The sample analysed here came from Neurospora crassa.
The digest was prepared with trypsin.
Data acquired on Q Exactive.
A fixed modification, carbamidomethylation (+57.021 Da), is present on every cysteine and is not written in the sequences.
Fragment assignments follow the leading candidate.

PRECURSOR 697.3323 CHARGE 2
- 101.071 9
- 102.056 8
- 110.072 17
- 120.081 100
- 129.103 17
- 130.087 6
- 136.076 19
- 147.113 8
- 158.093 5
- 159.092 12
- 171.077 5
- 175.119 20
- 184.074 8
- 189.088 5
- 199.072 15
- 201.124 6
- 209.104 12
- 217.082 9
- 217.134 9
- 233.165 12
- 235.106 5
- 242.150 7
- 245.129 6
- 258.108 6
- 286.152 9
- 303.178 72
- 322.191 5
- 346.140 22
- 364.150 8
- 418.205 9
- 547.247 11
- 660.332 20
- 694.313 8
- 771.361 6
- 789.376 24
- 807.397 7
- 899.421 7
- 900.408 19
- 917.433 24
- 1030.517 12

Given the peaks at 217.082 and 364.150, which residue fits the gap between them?
Taking the difference yields 147.068, in agreement with phenylalanine (F), residue mass 147.068.

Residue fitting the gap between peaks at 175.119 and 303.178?
The two peaks differ by 128.059; this matches glutamine (Q), residue mass 128.059.

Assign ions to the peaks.
175.119 [y1+]; 303.178 [y2+]; 418.205 [y3+]; 547.247 [y4+]; 660.332 [y5+]; 789.376 [y6+]; 917.433 [y7+]; 1030.517 [y8+]; 217.082 [b2+]; 364.150 [b3+]; 158.093 [y1-NH3+]; 286.152 [y2-NH3+]; 771.361 [y6-H2O+]; 899.421 [y7-H2O+]; 900.408 [y7-NH3+]; 199.072 [b2-H2O+]; 346.140 [b3-H2O+]; 102.056 [a1+]; 189.088 [a2+]; 235.106 [SF internal]; 242.150 [LQ internal]; 258.108 [QE internal]; 101.071 [imm(Q)]; 120.081 [imm(F)]

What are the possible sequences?
ESFLQELEDQR
Confidence in the match: 99%
Alternative assignments: -

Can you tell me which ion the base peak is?
The annotation at m/z 120.081 is imm(F), which stands for the immonium ion of phenylalanine.

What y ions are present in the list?
y1, y2, y3, y4, y5, y6, y7 and y8.